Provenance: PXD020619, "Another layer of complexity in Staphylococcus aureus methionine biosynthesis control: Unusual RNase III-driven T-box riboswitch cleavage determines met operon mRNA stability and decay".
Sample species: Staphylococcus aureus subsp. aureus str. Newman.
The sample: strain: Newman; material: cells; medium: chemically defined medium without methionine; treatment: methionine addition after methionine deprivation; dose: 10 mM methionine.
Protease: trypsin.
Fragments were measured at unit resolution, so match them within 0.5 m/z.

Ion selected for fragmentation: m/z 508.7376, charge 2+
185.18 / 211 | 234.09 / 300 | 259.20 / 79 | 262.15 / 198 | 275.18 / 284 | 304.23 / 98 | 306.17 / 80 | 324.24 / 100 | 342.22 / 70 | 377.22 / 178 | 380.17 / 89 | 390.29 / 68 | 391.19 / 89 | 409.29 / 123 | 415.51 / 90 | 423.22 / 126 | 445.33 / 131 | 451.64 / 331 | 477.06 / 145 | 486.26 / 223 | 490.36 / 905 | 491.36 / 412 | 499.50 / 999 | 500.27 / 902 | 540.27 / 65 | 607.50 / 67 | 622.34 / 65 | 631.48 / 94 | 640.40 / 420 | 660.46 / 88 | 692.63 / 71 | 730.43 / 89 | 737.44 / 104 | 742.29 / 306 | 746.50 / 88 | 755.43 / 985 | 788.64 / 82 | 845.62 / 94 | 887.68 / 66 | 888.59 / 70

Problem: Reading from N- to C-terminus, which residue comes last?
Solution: Lysine (K)

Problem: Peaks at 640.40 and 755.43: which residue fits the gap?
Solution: The interval measures 115.03 and matches aspartate (D), residue mass 115.03.

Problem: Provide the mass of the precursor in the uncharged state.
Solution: 1015.461 Da, where the mass equals 2 times (m/z − 1.00728).

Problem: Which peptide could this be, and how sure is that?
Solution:
1. NFDYSDKK (99%)

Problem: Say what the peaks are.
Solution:
mz,ion
234.09,a2
262.15,b2
275.18,y2
377.22,b3
390.29,y3
451.64,y7++
499.50,p-H2O++
540.27,b4
622.34,y5-H2O
640.40,y5
737.44,y6-H2O
742.29,b6
755.43,y6

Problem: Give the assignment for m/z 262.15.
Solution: The m/z 262.15 peak is b2, meaning the first 2 residues (NF), charge 1+.